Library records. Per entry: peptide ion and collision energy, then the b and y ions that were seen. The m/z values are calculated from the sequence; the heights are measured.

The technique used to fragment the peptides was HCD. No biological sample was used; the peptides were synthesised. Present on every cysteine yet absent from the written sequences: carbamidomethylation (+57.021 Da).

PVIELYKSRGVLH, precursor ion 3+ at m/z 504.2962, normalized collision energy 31
[
156.077  880 [y(1)+]
197.128  420 [b(2)+]
269.161  70 [y(2)+]
310.213  50 [b(3)+]
398.743  20 [y(7)++]
425.251  20 [y(4)+]
439.255  60 [b(4)+]
480.275  110 [y(8)++]
536.817  210 [y(9)++]
552.339  30 [b(5)+]
601.338  340 [y(10)++]
621.864  40 [b(11)++]
657.880  1000 [y(11)++]
668.384  80 [y(6)+]
678.406  70 [b(12)++]
707.414  350 [y(12)++]
959.542  60 [y(8)+]
1072.626  50 [y(9)+]
1201.669  20 [y(10)+]
]

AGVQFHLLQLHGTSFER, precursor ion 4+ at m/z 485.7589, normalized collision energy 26
[
129.066  80 [b(2)+]
175.119  30 [y(1)+]
228.134  50 [b(3)+]
417.199  50 [y(7)++]
473.741  20 [y(8)++]
479.925  50 [y(12)+++]
528.948  130 [y(13)+++]
537.770  30 [y(9)++]
538.262  30 [y(4)+]
571.634  160 [y(14)+++]
594.312  90 [y(10)++]
604.657  300 [y(15)+++]
623.664  1000 [y(16)+++]
639.310  20 [y(5)+]
640.320  10 [b(6)+]
650.854  100 [y(11)++]
651.359  80 [b(12)++]
696.331  150 [y(6)+]
719.383  140 [y(12)++]
792.918  140 [y(13)++]
833.390  50 [y(7)+]
856.947  40 [y(14)++]
946.474  10 [y(8)+]
]

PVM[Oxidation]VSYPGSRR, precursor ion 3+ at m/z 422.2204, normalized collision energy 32
[
175.119  471 [y(1)+]
197.128  1000 [b(2)+]
286.667  314 [y(5)++]
344.164  157 [b(3)+]
368.198  157 [y(6)++]
411.714  529 [y(7)++]
461.249  588 [y(8)++]
475.274  20 [y(4)+]
534.766  647 [y(9)++]
572.326  373 [y(5)+]
584.301  392 [y(10)++]
735.390  59 [y(6)+]
822.422  137 [y(7)+]
921.490  20 [y(8)+]
]

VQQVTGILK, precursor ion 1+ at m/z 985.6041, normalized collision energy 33
[
147.113  110 [y(1)+]
228.134  540 [b(2)+]
260.197  250 [y(2)+]
356.193  1000 [b(3)+]
373.281  60 [y(3)+]
430.302  510 [y(4)+]
455.261  220 [b(4)+]
531.350  660 [y(5)+]
556.309  80 [b(5)+]
613.330  300 [b(6)+]
630.419  290 [y(6)+]
726.414  290 [b(7)+]
758.477  290 [y(7)+]
839.499  80 [b(8)+]
]

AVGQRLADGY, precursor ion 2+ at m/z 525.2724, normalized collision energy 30
[
171.113  270 [b(2)+]
182.081  190 [y(1)+]
228.134  30 [b(3)+]
239.103  150 [y(2)+]
354.130  50 [y(3)+]
489.754  40 [y(9)++]
512.294  50 [b(5)+]
694.352  70 [y(6)+]
696.415  120 [b(7)+]
811.442  160 [b(8)+]
822.410  60 [y(7)+]
868.464  140 [b(9)+]
879.432  1000 [y(8)+]
]

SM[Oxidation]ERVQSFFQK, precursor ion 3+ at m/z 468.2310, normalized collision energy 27
[
147.113  160 [y(1)+]
235.075  110 [b(2)+]
260.613  20 [b(4)++]
275.171  70 [y(2)+]
285.158  20 [y(4)++]
310.147  10 [b(5)++]
374.176  60 [b(6)++]
417.692  20 [b(7)++]
422.240  160 [y(3)+]
520.218  50 [b(4)+]
520.288  120 [y(8)++]
569.308  100 [y(4)+]
584.809  1000 [y(9)++]
619.287  90 [b(5)+]
656.340  290 [y(5)+]
658.327  270 [y(10)++]
747.345  70 [b(6)+]
784.399  40 [y(6)+]
834.377  50 [b(7)+]
981.446  60 [b(8)+]
1128.514  10 [b(9)+]
]

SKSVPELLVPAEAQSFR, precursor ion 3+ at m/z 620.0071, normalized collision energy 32
[
175.119  30 [y(1)+]
216.134  20 [b(2)+]
322.187  20 [y(2)+]
369.182  20 [y(6)++]
371.211  40 [b(7)++]
402.235  40 [b(4)+]
409.219  50 [y(3)+]
427.753  30 [b(8)++]
453.227  450 [y(8)++]
502.762  30 [y(9)++]
537.278  50 [y(4)+]
608.315  150 [y(5)+]
628.330  80 [b(6)+]
737.358  190 [y(6)+]
741.414  250 [b(7)+]
808.395  200 [y(7)+]
854.498  260 [b(8)+]
905.448  1000 [y(8)+]
953.567  80 [b(9)+]
1004.516  40 [y(9)+]
]

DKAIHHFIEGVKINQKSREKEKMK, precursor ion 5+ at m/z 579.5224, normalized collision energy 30
[
147.113  1000 [y(1)+]
244.129  297 [b(2)+]
278.153  243 [y(2)+]
315.166  162 [b(3)+]
351.688  378 [b(6)++]
406.248  108 [y(3)+]
425.222  406 [b(7)++]
469.258  135 [y(11)+++]
481.764  216 [b(8)++]
506.952  243 [y(12)+++]
518.284  108 [y(8)++]
549.651  108 [y(13)+++]
565.309  622 [b(5)+]
582.332  135 [y(9)++]
601.680  406 [y(15)+++]
624.330  216 [b(11)++]
644.695  351 [y(16)+++]
646.361  297 [y(10)++]
682.389  703 [y(17)+++]
688.378  351 [b(12)++]
702.368  487 [b(6)+]
703.383  729 [y(11)++]
731.412  784 [y(18)+++]
759.925  432 [y(12)++]
777.099  514 [y(19)+++]
823.972  324 [y(13)++]
966.538  216 [y(16)++]
]

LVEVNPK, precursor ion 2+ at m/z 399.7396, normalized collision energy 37
[
147.113  150 [y(1)+]
213.160  60 [b(2)+]
244.166  1000 [y(2)+]
358.208  200 [y(3)+]
457.277  90 [y(4)+]
586.320  190 [y(5)+]
685.388  70 [y(6)+]
]

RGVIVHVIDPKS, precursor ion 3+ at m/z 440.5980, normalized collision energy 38
[
106.050  40 [y(1)+]
234.145  190 [y(2)+]
331.198  280 [y(3)+]
331.708  990 [b(6)++]
381.243  140 [b(7)++]
426.282  200 [b(4)+]
437.785  20 [b(8)++]
495.298  110 [b(9)++]
525.351  1000 [b(5)+]
662.410  220 [b(6)+]
761.478  20 [b(7)+]
989.589  10 [b(9)+]
]

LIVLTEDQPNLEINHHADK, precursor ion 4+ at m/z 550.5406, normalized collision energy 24
[
147.113  20 [y(1)+]
203.103  10 [y(5)+++]
227.175  180 [b(2)+]
326.244  100 [b(3)+]
417.714  20 [y(7)++]
429.886  250 [y(11)+++]
439.328  60 [b(4)+]
470.236  10 [y(4)+]
482.236  20 [y(8)++]
538.778  50 [y(9)++]
540.376  40 [b(5)+]
587.611  90 [y(15)+++]
595.799  80 [y(10)++]
625.306  80 [y(16)+++]
644.326  1000 [y(11)++]
658.329  30 [y(17)+++]
669.418  20 [b(6)+]
708.355  60 [y(12)++]
721.338  10 [y(6)+]
765.868  120 [y(13)++]
784.445  50 [b(7)+]
830.390  60 [y(14)++]
880.914  310 [y(15)++]
912.504  10 [b(8)+]
937.456  40 [y(16)++]
]

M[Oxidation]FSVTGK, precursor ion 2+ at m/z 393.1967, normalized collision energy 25
[
147.113  130 [y(1)+]
204.134  350 [y(2)+]
246.145  10 [y(5)++]
295.111  220 [b(2)+]
305.182  580 [y(3)+]
382.143  60 [b(3)+]
404.250  320 [y(4)+]
491.282  1000 [y(5)+]
638.351  400 [y(6)+]
]

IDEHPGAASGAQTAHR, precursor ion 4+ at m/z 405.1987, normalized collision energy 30
[
156.593  60 [y(2)++]
175.119  430 [y(1)+]
192.111  60 [y(3)++]
229.118  70 [b(2)+]
242.635  250 [y(4)++]
248.114  10 [b(4)++]
306.664  100 [y(5)++]
312.178  320 [y(2)+]
325.151  40 [b(6)++]
342.183  90 [y(6)++]
360.669  20 [b(7)++]
370.694  130 [y(7)++]
375.192  130 [y(12)+++]
383.215  530 [y(3)+]
414.210  130 [y(8)++]
420.878  110 [y(13)+++]
439.704  20 [b(9)++]
449.728  50 [y(9)++]
463.892  40 [y(14)+++]
468.215  60 [b(10)++]
484.263  1000 [y(4)+]
502.234  360 [y(15)+++]
513.757  80 [y(11)++]
562.284  550 [y(12)++]
612.321  280 [y(5)+]
630.813  10 [y(13)++]
683.358  60 [y(6)+]
720.331  20 [b(7)+]
740.380  100 [y(7)+]
791.368  20 [b(8)+]
827.412  80 [y(8)+]
898.449  40 [y(9)+]
935.422  50 [b(10)+]
969.486  20 [y(10)+]
1026.508  30 [y(11)+]
]

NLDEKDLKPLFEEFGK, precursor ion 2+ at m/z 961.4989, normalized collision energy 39
[
147.113  390 [y(1)+]
204.134  1000 [y(2)+]
228.134  890 [b(2)+]
343.161  460 [b(3)+]
351.203  860 [y(3)+]
472.204  170 [b(4)+]
480.245  270 [y(4)+]
600.299  60 [b(5)+]
609.288  240 [y(5)+]
715.326  380 [b(6)+]
756.356  290 [y(6)+]
828.410  160 [b(7)+]
869.440  80 [y(7)+]
956.505  40 [b(8)+]
966.493  690 [y(8)+]
1094.588  130 [y(9)+]
1207.672  60 [y(10)+]
1322.699  40 [y(11)+]
]